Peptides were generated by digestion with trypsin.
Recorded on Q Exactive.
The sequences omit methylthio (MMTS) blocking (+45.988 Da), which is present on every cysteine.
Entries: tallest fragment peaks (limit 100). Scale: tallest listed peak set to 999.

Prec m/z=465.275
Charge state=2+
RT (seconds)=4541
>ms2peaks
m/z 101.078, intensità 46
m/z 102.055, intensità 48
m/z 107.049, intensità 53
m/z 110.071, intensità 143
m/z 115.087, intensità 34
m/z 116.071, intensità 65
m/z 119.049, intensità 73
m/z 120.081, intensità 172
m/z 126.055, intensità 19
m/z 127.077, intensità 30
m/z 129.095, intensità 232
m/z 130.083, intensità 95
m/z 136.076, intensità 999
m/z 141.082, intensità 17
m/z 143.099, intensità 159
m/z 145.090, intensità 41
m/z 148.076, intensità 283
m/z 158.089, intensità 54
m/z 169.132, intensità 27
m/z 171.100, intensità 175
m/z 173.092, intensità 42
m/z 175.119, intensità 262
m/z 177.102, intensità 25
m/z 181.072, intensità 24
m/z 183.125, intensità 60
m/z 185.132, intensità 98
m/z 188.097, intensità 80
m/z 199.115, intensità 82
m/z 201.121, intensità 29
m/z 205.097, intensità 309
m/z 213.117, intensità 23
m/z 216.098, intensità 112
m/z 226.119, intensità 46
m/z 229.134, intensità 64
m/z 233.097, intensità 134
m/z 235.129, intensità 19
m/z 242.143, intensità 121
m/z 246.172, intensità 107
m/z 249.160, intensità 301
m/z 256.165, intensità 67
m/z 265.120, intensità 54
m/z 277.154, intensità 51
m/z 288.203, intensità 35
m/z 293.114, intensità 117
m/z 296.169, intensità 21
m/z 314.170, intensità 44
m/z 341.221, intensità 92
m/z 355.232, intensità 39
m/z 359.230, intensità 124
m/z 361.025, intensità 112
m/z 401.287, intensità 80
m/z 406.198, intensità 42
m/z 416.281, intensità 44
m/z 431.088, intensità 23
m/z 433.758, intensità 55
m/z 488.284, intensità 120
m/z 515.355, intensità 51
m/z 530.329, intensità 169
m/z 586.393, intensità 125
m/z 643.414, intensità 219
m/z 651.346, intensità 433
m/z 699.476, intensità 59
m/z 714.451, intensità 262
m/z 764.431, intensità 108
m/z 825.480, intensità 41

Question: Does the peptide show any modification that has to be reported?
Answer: None.

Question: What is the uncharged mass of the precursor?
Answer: The calculation (m/z − 1.00728) × 2 returns 928.535 Da.

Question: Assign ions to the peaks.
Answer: 175.119 y1 +R; 288.203 y2 +L; 401.287 y3 +I; 530.329 y4 +E; 643.414 y5 +L; 714.451 y6 +A; 216.098 b2 +NT; 102.055 E immonium

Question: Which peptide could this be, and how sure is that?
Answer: NTALEILR, probability 0.99

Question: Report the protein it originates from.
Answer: Cysteine synthase B (cysM, P71128), residues 153 to 160.